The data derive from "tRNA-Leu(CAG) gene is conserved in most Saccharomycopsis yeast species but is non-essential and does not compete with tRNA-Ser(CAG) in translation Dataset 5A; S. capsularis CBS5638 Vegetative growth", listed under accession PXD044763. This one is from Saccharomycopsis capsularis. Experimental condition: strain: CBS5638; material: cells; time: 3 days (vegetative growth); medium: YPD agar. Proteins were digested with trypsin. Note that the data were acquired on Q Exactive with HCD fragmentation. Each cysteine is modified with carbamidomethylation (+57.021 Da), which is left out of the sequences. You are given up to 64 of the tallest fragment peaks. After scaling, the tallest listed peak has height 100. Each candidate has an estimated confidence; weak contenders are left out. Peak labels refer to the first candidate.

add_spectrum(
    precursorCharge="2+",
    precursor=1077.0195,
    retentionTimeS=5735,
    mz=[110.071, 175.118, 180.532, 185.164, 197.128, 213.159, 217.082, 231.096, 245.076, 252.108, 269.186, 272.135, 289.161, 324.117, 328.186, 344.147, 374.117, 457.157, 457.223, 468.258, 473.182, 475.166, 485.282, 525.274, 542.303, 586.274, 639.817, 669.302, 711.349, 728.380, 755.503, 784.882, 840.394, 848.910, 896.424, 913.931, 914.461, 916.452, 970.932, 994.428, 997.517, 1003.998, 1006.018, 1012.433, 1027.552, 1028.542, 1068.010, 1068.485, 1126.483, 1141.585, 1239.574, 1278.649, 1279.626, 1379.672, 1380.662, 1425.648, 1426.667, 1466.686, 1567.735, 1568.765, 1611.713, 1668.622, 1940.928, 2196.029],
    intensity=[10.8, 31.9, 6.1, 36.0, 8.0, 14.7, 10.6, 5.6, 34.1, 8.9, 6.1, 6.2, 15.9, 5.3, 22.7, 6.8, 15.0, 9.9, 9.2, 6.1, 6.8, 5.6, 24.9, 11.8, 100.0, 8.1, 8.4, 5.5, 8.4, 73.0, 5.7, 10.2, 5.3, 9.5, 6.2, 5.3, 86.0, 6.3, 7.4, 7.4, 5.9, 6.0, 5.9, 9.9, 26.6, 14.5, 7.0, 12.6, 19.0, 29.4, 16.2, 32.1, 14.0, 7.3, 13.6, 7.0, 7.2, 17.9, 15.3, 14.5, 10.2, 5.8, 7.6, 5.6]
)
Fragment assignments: H immonium 110.071; y1 175.118; a2 185.164; int(PV) 197.128; b2 213.159; int(DE-CO) 217.082; int(ET) 231.096; int(DE) 245.076; int(HN) 252.108; y2-NH3 272.135; y2 289.161; b3 328.186; int(VDE) 344.147; int(DEE) 374.117; b4 457.223; y4-NH3 468.258; int(DEET) 475.166; y4 485.282; y5-NH3 525.274; y5 542.303; b5 586.274; y10++ 639.817; b6-H2O 669.302; y6-NH3 711.349; y6 728.380; y14-NH3++ 840.394; y14++ 848.910; y7 914.461; y16++ 970.932; b9-H2O 994.428; y8 1027.552; p-H2O++ 1068.010; b10 1126.483; y9 1141.585; b11 1239.574; y10 1278.649; y11 1379.672; b12 1425.648; b13 1611.713
Possible peptides:
1) IVDEETSTHNIWWGPVNR, 99%
PTMs: none | Molecular formula: C96H141N27O30 | Monoisotopic mass: 2152.0338 Da | Measured neutral mass: 2152.024 Da | Residues the ladder does not order: I1-V2, T6-S7, P15-V16